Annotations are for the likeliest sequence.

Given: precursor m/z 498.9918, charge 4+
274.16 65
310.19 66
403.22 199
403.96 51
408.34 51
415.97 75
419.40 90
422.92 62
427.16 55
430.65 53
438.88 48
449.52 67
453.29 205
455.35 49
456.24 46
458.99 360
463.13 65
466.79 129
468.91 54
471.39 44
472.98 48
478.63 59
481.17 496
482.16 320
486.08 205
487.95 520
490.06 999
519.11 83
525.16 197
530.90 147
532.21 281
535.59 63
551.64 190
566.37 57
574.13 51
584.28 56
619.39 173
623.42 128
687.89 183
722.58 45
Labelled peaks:
y2	274.16
y3	403.22
y4	532.21
y5	619.39
b7^2	530.90
b8^2	566.37
b9^2	623.42
b10^2	687.89
Best hit: [+229.1629]-SHYSNIEANESEEVR [99%]
Precursor error: -0.3 ppm | Source protein: Calpain small subunit 1 (Capns1, O88456) | Residues: 85-99 | Taxon: Mus musculus | Precursor neutral mass: 1991.938 Da | Order not shown by the fragments: S1-E7, V14-R15

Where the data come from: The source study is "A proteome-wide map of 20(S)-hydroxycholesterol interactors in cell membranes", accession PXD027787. The sample was obtained from Mus musculus. The peptides come from proteins digested with trypsin. Fragmentation | CID. Fragment m/z values are accurate only to about 0.5.